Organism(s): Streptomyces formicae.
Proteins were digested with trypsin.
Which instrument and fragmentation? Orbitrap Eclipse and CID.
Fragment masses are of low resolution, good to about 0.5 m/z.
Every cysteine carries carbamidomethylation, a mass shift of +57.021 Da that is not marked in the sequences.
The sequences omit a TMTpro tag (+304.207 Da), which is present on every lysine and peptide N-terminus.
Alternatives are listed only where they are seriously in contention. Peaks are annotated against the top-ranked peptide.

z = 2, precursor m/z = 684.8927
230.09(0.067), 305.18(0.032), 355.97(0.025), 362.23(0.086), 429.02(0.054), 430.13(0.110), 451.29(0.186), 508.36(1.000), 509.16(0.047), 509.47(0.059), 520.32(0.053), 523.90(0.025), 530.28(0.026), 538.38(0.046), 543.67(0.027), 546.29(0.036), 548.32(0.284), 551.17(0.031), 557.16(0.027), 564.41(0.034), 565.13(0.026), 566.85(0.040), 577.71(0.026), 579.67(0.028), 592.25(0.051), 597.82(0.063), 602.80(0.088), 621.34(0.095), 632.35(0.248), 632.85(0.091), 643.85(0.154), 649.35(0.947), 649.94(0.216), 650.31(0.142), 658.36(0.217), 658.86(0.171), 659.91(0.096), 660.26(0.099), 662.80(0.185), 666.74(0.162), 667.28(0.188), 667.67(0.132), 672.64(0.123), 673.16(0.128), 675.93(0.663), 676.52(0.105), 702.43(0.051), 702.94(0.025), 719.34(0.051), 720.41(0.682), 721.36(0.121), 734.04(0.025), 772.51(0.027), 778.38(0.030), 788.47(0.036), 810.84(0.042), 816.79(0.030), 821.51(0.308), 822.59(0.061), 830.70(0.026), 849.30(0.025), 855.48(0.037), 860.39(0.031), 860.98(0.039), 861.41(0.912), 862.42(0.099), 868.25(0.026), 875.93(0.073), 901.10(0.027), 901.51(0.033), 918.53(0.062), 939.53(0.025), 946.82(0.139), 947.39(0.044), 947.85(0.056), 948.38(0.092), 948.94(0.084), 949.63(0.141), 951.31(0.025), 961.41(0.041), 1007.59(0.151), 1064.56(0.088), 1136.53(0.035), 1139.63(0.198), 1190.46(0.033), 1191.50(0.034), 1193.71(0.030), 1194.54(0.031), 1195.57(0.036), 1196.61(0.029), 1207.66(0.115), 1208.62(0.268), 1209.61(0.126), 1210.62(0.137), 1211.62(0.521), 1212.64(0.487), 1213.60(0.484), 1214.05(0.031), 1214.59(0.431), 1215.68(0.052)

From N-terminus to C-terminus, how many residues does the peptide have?
It contains 7 residues.

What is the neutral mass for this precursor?
1367.771 Da = 2 × (m/z − 1.00728).

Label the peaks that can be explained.
451.29 -> y1, 508.36 -> y2, 720.41 -> y4, 821.51 -> y5, 1007.59 -> y6, 362.23 -> b1, 548.32 -> b2, 649.35 -> b3, 861.41 -> b5, 918.53 -> b6, 702.43 -> y4-H2O, 530.28 -> b2-H2O, 632.35 -> b3-NH3, 520.32 -> a2, 621.34 -> a3, 675.93 -> parent-H2O^2, 721.36 -> y4 13C, 822.59 -> y5 13C, 862.42 -> b5 13C

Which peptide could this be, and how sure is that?
GWTPDGK
Chance of being right: 99%
Also possible: none in contention

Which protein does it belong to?
Acetyl-coenzyme A synthetase (KY5_6513, A0A291QII7), residues 507 to 513.

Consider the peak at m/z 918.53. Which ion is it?
m/z 918.53 is b6: the first 6 residues (GWTPDG), charge 1+.

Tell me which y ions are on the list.
y1, y2, y4, y5 and y6.

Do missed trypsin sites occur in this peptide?
Zero missed sites.